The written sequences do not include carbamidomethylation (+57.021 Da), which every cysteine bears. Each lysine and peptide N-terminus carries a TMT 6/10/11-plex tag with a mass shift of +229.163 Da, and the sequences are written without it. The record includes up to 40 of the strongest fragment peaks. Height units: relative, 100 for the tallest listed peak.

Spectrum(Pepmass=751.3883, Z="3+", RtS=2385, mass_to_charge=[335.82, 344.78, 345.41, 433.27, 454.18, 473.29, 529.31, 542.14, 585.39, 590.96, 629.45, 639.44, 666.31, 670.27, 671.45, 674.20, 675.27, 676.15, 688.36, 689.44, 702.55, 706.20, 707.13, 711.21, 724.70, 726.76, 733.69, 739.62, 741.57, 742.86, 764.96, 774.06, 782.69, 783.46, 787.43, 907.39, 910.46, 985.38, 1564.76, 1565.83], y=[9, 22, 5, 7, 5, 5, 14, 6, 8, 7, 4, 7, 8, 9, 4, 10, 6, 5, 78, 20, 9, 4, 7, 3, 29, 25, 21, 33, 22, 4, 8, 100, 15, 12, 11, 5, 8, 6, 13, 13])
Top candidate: NLATSADT[Phospho]PPSTVPGTGK, probability 0.45; or NLATS[Phospho]ADTPPSTVPGTGK, probability 0.35; or NLAT[Phospho]SADTPPSTVPGTGK, probability 0.10
The peaks do not settle the modification site.
Annotation for the first candidate: y2 433.27, y5 688.36, y5²⁺ 344.78, y10²⁺ 585.39, b4 629.45, b10²⁺ 639.44, b13 1564.76, b16²⁺ 910.46, y5-H2O 670.27, b8-H3PO4 985.38, b13-H2O²⁺ 774.06, b11-H2O²⁺ or b11-NH3²⁺ 674.20, b14-H3PO4²⁺ or b13²⁺ 782.69, y6 or b6 787.43, y5 isotope 689.44, b13 isotope 1565.83

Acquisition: Sample from Homo sapiens. Recorded for this sample: strain: HEK293T; material: cells; extract: phosphopeptide enrichment (Fe-NTA); fraction: 6. Protease for the digest: trypsin. Instrument and fragmentation method: Orbitrap Fusion Lumos, CID. Fragments were measured at unit resolution, so match them within 0.5 m/z.